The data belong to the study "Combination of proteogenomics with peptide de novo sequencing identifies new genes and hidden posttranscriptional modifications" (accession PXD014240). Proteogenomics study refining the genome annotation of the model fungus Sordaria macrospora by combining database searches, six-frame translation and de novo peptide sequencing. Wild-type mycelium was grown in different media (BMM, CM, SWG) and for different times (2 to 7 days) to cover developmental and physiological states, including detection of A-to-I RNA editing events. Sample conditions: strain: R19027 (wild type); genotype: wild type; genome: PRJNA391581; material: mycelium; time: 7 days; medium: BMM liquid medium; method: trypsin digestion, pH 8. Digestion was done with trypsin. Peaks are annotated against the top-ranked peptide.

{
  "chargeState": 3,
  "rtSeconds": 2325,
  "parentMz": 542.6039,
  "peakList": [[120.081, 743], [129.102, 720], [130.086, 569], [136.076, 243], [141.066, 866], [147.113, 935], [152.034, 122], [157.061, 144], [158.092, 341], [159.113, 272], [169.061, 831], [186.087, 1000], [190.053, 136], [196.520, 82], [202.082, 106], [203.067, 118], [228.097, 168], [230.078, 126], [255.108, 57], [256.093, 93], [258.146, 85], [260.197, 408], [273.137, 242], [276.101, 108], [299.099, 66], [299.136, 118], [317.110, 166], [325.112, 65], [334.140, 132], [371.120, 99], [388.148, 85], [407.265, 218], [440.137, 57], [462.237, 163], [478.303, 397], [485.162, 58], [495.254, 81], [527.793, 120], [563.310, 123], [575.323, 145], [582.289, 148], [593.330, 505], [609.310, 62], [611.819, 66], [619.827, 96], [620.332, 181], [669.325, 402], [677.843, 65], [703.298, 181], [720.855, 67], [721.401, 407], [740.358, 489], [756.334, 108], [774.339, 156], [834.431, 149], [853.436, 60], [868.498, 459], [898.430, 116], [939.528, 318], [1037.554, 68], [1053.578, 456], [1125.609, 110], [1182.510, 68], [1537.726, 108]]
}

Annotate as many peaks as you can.
147.11 [y1 +K]; 260.20 [y2 +I]; 407.27 [y3 +F]; 478.30 [y4 +A]; 593.33 [y5 +D]; 868.50 [y7 +FK]; 939.53 [y8 +A]; 1053.58 [y9 +N]; 619.83 [y11++ +NA]; 720.86 [y13++ +SD]; 186.09 [b2 +AN]; 388.15 [b4 +SD]; 740.36 [b14++]; 129.10 [y1-H2O]; 130.09 [y1-NH3]; 575.32 [y5-H2O]; 1537.73 [y14-NH3]; 169.06 [b2-NH3]; 255.11 [b3-H2O]; 256.09 [b3-NH3]; 371.12 [b4-NH3]; 485.16 [b5-NH3]; 158.09 [a2]; 202.08 [internal-NS]; 203.07 [internal-SD]; 230.08 [internal-DN]; 299.10 [internal-NSD-H2O]; 317.11 [internal-NSD]; 334.14 [internal-DAF]; 462.24 [internal-AFKD]; 120.08 [F immonium]

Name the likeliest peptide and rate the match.
ANSDNANAFKDAFIK
Confidence: 0.99

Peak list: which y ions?
y1, y2, y3, y4, y5, y7, y8, y9, y11 and y13.

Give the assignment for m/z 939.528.
The ion y8 accounts for m/z 939.528: the last 8 residues (AFKDAFIK), charge 1+.

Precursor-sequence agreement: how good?
The m/z calculates to 542.6021, so the error is +3.3 ppm.

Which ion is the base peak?
It is b2 at m/z 186.087: the first 2 residues (AN), charge 1+.